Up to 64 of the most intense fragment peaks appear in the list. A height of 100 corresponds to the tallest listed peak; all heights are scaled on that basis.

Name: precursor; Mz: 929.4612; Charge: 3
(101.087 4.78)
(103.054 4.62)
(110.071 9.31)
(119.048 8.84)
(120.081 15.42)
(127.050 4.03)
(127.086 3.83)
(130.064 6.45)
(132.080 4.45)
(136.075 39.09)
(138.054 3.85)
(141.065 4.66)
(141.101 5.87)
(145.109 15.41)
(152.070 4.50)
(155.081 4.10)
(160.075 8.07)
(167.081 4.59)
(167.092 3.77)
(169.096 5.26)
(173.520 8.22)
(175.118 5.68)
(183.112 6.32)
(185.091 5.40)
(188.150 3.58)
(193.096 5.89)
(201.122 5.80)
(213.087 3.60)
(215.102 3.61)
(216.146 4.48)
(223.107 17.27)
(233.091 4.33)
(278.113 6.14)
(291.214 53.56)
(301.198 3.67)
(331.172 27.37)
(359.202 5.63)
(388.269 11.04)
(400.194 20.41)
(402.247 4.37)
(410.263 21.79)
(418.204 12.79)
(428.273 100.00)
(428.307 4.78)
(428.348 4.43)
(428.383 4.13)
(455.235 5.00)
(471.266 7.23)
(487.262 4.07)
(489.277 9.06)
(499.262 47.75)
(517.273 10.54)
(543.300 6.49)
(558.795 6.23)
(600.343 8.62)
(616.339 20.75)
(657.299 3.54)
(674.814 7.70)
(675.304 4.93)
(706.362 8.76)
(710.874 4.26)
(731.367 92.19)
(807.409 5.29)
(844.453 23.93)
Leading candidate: (itraq4)-ADSVVDLLSYNVQGSGETTYDHK(itraq4) - 0.99
Modifications: an iTRAQ 4-plex tag on the N-terminus and an iTRAQ 4-plex tag on K23; Calculated mass: 2785.3650 Da; Protein match: Apolipoprotein B-100 (APOB, P04114); Location: 1393-1415; Taxon: Homo sapiens; Measured neutral mass: 2785.362 Da; Residues whose order the peaks leave open: L8-T18
Labelled peaks: imm(H) (110.071) | imm(Y) (136.075) | cleaved tag (145.109) | internal-LS-18 (183.112) | a1 (188.150) | internal-LS (201.122) | internal-VD (215.102) | b1 (216.146) | internal-YN (278.113) | y1 (291.214) | b2 (331.172) | b3-18 (400.194) | y2-18 (410.263) | b3 (418.204) | y2 (428.273) | a4 (489.277) | b4-18 (499.262) | b4 (517.273) | y3 (543.300) | b5 (616.339) | y11-18^2+ (674.814) | y11-17^2+ (675.304) | y4 (706.362) | b6 (731.367) | y5 (807.409) | b7 (844.453)

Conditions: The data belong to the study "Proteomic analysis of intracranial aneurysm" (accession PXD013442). The material is from Homo sapiens. Protease used: trypsin. Acquisition: HCD on LTQ Orbitrap.